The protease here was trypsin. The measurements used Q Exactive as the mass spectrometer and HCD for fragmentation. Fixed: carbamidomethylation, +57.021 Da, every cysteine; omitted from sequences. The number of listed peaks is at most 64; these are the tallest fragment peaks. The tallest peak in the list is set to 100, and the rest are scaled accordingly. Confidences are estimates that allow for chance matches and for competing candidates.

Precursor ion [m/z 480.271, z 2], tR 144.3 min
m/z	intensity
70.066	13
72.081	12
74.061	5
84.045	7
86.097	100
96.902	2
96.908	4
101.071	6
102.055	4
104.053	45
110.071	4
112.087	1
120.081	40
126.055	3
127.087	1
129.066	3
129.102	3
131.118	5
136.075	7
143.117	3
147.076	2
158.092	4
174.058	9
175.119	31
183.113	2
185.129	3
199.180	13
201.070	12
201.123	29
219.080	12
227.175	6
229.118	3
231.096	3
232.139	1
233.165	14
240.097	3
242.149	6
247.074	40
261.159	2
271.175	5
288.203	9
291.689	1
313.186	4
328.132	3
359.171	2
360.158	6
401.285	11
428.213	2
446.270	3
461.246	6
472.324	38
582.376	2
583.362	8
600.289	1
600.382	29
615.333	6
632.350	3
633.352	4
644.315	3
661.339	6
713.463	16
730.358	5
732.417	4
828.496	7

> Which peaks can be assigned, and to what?
175.119 [y_1] | 288.203 [y_2] | 401.285 [y_3] | 472.324 [y_4] | 600.382 [y_5] | 713.463 [y_6] | 828.496 [y_7] | 247.074 [b_2] | 360.158 [b_3] | 158.092 [y_1-17] | 271.175 [y_2-17] | 219.080 [a_2] | 185.129 [internal AL] | 199.180 [internal LI-28] | 201.123 [internal DL-28] | 227.175 [internal LI] | 229.118 [internal DL] | 242.149 [internal LQ] | 313.186 [internal LQA] | 428.213 [internal DLQA] | 84.045 [immonium Q-17] | 86.097 [immonium L/I] | 101.071 [immonium Q] | 104.053 [immonium M] | 112.087 [immonium R-17]

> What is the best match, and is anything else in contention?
{"MDLQALIR": 0.99}

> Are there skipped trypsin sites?
Missed sites: 0.